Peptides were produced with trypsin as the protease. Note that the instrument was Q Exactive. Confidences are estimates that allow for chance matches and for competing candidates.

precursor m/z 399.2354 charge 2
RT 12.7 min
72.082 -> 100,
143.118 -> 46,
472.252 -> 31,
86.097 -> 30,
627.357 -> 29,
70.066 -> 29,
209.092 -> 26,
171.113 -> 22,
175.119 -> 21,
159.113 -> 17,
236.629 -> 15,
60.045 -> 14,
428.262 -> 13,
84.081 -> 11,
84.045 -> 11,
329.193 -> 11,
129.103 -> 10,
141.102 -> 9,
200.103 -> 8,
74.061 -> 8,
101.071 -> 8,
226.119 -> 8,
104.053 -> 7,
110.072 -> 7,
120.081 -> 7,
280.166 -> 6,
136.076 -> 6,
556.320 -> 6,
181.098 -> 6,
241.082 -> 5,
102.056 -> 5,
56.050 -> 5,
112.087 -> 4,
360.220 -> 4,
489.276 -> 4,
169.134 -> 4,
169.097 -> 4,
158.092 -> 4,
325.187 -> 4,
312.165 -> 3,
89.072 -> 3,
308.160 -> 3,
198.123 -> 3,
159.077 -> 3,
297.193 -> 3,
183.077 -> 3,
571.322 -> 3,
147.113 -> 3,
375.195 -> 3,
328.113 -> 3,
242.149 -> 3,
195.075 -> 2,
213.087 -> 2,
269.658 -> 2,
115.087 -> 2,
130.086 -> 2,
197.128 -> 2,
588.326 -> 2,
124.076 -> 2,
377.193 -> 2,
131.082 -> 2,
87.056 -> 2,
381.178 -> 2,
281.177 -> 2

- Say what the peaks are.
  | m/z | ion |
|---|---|
| 72.082 | Imm-V |
| 143.118 | a2 |
| 627.357 | y6 |
| 70.066 | Imm-P |
| 171.113 | b2 |
| 175.119 | y1 |
| 428.262 | y4 |
| 84.045 | Imm-Q-NH3 |
| 329.193 | y3 |
| 200.103 | internal AQ |
| 101.071 | Imm-Q |
| 556.320 | y5 |
| 112.087 | Imm-R-NH3 |
| 158.092 | y1-NH3 |
| 312.165 | y3-NH3 |
| 242.149 | b3 |

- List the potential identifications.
  AVAQVGPR [99%]

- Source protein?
  Chemotaxis protein CheW (MXAN_6963, Q1CWZ5), residues 119 to 126.